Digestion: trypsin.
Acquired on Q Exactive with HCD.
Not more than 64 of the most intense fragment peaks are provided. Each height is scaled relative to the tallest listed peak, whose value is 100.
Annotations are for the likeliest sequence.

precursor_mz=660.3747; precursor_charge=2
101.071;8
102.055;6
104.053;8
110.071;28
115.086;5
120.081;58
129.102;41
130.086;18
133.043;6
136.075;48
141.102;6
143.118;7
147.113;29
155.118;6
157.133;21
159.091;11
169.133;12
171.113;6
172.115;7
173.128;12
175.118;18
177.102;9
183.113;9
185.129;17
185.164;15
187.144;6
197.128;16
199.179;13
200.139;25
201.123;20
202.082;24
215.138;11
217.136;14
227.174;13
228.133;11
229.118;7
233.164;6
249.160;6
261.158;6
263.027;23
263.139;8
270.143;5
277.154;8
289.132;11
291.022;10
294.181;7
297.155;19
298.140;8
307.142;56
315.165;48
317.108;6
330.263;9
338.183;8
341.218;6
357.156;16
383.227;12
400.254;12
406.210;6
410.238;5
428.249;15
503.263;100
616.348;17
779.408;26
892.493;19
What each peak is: y1+ 147.113; y2+ 307.142; y3+ 406.210; y4+ 503.263; y5+ 616.348; y6+ 779.408; y7+ 892.493; b2+ 201.123; b3+ 315.165; b4+ 428.249; y1-H2O+ 129.102; y1-NH3+ 130.086; y2-H2O+ 289.132; b2-H2O+ 183.113; b3-H2O+ 297.155; b3-NH3+ 298.140; b4-H2O+ 410.238; a2+ 173.128; a4+ 400.254; int(PV-CO) 169.133; int(PV) 197.128; int(LL-CO) 199.179; int(NL-CO) 200.139; int(SN) 202.082; int(LL) 227.174; int(NL) 228.133; int(LY-CO) 249.160; int(LY) 277.154; int(NLL) 341.218; int(PVC[+57.0215]) 357.156; imm. C(cam) 133.043; imm. Y 136.075
Likeliest peptide: ISNLLYLPVC[+57.0215]K - near certain, 99%
Modifications: carbamidomethylation on C10
Chemical formula: C61H102N14O16S
Calculated monoisotopic mass: 1318.7319 Da
Precursor mass error: +2.2 ppm
Backbone bonds with an ion: 9 of 10
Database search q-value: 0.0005
Residues the ladder does not order: I1-S2